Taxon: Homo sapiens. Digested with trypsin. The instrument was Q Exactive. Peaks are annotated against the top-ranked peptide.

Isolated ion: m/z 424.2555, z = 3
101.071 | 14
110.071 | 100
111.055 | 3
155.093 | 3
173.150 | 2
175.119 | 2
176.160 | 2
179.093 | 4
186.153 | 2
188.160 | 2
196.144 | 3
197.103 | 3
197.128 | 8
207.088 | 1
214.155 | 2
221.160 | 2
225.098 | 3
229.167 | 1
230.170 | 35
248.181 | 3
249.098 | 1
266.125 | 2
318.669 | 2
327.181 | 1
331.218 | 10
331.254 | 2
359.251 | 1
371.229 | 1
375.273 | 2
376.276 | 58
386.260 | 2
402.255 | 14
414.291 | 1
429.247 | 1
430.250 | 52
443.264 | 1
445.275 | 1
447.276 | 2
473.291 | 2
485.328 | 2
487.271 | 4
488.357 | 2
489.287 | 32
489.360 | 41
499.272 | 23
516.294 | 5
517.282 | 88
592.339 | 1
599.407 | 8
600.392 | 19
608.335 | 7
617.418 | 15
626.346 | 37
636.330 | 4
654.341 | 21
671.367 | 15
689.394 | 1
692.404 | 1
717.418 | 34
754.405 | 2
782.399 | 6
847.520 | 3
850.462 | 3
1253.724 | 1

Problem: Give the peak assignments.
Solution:
ion	m/z
immonium Q	101.071
immonium H	110.071
SH-CO internal	197.103
SH-H2O internal	207.088
SH internal	225.098
cleaved tag	230.170
HQ internal	266.125
b(4)-H2O(2+)	318.669
a(1)	331.218
y(1)-NH3	359.251
y(1)	376.276
a(2)	402.255
b(2)	430.250
a(3)	489.287
y(2)	489.360
b(3)-H2O	499.272
b(3)	517.282
y(3)-H2O	599.407
y(3)-NH3	600.392
y(3)	617.418
a(4)	626.346
b(4)-H2O	636.330
b(4)	654.341
a(5)	754.405
b(5)	782.399

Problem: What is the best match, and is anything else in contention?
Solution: (tmt)-EASHQLK(tmt) (near certain, 99%)

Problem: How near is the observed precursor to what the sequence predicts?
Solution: A theoretical m/z of 424.2555 puts the error at 0.0 ppm.